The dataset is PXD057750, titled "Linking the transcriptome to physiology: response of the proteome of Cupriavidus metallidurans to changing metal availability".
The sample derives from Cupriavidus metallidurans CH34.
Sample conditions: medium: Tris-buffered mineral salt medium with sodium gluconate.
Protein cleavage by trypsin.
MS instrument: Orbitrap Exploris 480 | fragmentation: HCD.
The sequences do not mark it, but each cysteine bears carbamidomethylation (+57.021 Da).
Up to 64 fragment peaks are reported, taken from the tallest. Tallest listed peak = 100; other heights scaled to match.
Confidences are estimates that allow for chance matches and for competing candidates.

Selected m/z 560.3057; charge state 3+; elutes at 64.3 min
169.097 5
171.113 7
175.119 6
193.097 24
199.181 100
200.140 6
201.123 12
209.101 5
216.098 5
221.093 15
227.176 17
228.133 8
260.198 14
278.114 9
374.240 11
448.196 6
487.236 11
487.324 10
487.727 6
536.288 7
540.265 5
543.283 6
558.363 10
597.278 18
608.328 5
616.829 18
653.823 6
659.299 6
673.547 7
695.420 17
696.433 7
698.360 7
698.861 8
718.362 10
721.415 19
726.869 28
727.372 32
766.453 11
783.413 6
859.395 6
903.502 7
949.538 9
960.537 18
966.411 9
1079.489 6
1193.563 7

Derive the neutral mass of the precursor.
In daltons, 1677.895, from (m/z − 1.00728) × 3.

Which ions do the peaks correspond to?
internal-IG 171.113, internal-GY-CO 193.097, a2 199.181, internal-LN-CO 200.140, internal-SQ 216.098, internal-GY 221.093, b2 227.176, internal-LN 228.133, y2 260.198, internal-GYG 278.114, y3 374.240, y4 487.324, y10-NH3++ 536.288, y5 558.363, y12++ 616.829, y6 695.420, y13++ 698.360, y13++ isotope 698.861, y14-NH3++ 718.362, y14++ 726.869, y14++ isotope 727.372, y7 766.453, y15++ 783.413, y9 960.537

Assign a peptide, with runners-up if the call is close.
IIGYGSQGHAHALNLK
Posterior probability: 99%
Other candidates: n/a